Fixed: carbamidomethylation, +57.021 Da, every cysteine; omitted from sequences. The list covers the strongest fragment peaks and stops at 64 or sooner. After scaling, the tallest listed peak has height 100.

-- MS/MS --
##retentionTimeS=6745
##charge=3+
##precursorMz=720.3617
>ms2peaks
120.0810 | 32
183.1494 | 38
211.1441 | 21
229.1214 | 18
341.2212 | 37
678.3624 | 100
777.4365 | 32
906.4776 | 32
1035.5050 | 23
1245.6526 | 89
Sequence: ETVDLENIPIEEVFENLR (confidence 90%)
PTMs: none | Chemical formula: C95H151N23O34 | Calculated mass: 2158.0794 Da | Matched intensity: 91% | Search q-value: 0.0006
Fragment assignments:
mz,ion
678.36,y5
777.44,y6
906.48,y7
1035.51,y8
1245.65,y10
183.15,int. IP-CO
211.14,int. IP
229.12,int. DL
120.08,imm. F

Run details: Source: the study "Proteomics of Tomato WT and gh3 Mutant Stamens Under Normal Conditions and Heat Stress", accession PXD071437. Source species: Solanum lycopersicum. Protein digestion was performed with trypsin. Spectrometer: Q Exactive.